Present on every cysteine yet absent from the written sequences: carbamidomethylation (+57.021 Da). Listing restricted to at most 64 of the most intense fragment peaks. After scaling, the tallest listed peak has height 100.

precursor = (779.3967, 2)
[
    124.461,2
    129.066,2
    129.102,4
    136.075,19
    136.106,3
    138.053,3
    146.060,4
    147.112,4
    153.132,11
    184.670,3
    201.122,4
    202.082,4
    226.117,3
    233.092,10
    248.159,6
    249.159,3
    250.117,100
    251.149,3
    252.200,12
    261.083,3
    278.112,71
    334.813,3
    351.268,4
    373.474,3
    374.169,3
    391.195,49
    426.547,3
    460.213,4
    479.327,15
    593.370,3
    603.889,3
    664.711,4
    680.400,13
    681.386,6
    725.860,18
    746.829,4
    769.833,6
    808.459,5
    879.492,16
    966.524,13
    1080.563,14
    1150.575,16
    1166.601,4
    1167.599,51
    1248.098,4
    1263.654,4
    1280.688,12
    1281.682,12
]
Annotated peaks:
ion	m/z
y1 +K(+6)	153.132
y2 +V	252.200
y3 +V	351.268
y5 +GA	479.327
y6 +N	593.370
y7 +S	680.400
y8 +Q	808.459
y9 +A	879.492
y10 +S	966.524
y11 +N	1080.563
y12 +S	1167.599
y13 +I	1280.688
b2 +NY	278.112
b3 +I	391.195
y1-17	136.106
y12-17	1150.575
y13-17	1263.654
b2-17	261.083
b3-17	374.169
b4-18	460.213
a2	250.117
internal GA	129.066
internal IS	201.122
internal SN	202.082
imm. Y	136.075
y13 isotope	1281.682
Match: NYISNSAQSNGAVVK(+6)
Match confidence: 0.99
Modifications: a heavy SILAC label on K15; Calculated monoisotopic mass: 1556.7890 Da; Precursor error: -6.5 ppm; Share of listed intensity explained: 82%; Bond coverage: 12 of 14; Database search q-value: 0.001; Neutral mass: 1556.779 Da; Stretches of unproven order: N1-Y2, G11-A12

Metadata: The sample derives from Mus musculus. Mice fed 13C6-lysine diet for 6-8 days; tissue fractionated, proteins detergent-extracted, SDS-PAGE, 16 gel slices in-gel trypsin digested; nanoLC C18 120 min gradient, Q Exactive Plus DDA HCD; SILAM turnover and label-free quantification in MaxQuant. Experimental condition: medium: heavy lysine (13C6-lysine) diet. enzyme=trypsin. Frag. method: HCD.